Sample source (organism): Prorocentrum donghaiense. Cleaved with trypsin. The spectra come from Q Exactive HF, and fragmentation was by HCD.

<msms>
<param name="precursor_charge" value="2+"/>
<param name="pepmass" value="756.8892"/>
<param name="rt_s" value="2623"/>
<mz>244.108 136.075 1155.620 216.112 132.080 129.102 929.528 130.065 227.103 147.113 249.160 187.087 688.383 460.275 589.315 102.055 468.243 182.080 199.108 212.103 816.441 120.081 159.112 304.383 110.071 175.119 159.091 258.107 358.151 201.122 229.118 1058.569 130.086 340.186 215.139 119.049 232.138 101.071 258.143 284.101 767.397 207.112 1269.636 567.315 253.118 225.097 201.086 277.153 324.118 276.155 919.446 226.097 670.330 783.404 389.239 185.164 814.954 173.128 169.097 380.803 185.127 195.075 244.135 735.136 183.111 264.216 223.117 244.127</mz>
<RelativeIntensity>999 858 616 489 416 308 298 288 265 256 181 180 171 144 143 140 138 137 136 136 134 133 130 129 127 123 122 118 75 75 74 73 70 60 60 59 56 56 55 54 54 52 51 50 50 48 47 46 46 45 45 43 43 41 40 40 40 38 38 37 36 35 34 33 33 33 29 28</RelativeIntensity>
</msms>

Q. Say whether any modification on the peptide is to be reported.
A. No, none.

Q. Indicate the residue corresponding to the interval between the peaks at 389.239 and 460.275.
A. Measured gap 71.036 versus residue mass 71.037: a match to alanine (A).

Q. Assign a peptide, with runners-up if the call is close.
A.
- GWNPELQVEALEK, probability 99%

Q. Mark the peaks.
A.
ion	m/z
y1	147.113
y2	276.155
y3	389.239
y4	460.275
y5	589.315
y6	688.383
y7	816.441
y8	929.528
y9	1058.569
y10	1155.620
b2	244.108
b3	358.151
y1-H2O	129.102
y1-NH3	130.086
y2-H2O	258.143
b2-H2O	226.097
a2	216.112
int. AL	185.127
int. PE-CO	199.108
int. EA	201.086
int. VE-CO	201.122
int. NP	212.103
int. PE	227.103
int. VE	229.118
int. PEL	340.186
int. PELQ	468.243
int. PELQV	567.315
Imm-Q	101.071
Imm-E	102.055
Imm-W	159.091

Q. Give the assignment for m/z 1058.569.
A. Ion y9 is the peak at m/z 1058.569: the last 9 residues (ELQVEALEK), charge 1+.